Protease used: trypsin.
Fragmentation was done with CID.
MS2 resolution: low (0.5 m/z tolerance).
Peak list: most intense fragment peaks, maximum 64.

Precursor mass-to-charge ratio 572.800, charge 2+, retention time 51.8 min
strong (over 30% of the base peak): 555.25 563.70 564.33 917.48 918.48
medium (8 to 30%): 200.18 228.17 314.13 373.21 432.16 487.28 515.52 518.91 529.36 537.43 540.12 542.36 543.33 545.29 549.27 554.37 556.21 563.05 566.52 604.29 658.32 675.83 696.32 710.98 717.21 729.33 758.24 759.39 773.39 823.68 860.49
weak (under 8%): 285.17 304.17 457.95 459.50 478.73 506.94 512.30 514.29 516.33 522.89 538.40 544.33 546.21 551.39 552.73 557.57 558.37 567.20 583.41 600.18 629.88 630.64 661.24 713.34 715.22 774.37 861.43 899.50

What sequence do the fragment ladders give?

Neutral mass 1143.585 Da (precursor m/z 572.800, 2+).

The y ions, taken from the C-terminus, build up from water plus a proton (19.018):
y2 304.17: +285.15 = possibly E + R, or V + W
y3 432.16: +127.99 = K/Q
y4 545.29: +113.13 = L/I
y5 658.32: +113.03 = L/I
y6 773.39: +115.07 = D
y7 860.49: +87.10 = S
y8 917.48: +56.99 = G
Step from the final y ion to the whole peptide (MH+): 227.11 = possibly A + R, or K/Q + V, or L/I + N

Beginning at a proton (1.007), read the b ions from the N-terminus:
b2 228.17: +227.16 = possibly A + R, or K/Q + V, or L/I + N
b3 285.17: +57.00 = G
b5 487.28: +202.11 = possibly A + M, or D + S, or T + T
b6 600.18: +112.90 = L/I
b7 713.34: +113.16 = L/I
Gap between the last b ion and the whole peptide (MH+, less water): 413.24 = an open gap

Sequence with mass gaps: <227.16>GSDLL(K/Q)<285.15>. I and L are not distinguished.

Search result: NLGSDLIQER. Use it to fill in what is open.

- NL: calculated 227.127, observed 227.16
- ER: calculated 285.144, observed 285.15
Its calculated mass is 1143.588 Da, and the precursor gives 1143.585.

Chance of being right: 99%
Labelled peaks: 917.48 y8; 563.70 precursor-H2O++; 918.48 y8 isotope; 228.17 b2; 432.16 y3; 545.29 y4; 200.18 a2; 773.39 y6; 860.49 y7; 696.32 b7-NH3; 487.28 b5; 658.32 y5; 713.34 b7; 546.21 y4 isotope; 774.37 y6 isotope; 285.17 b3; 583.41 b6-NH3; 899.50 y8-H2O; 304.17 y2; 861.43 y7 isotope; 600.18 b6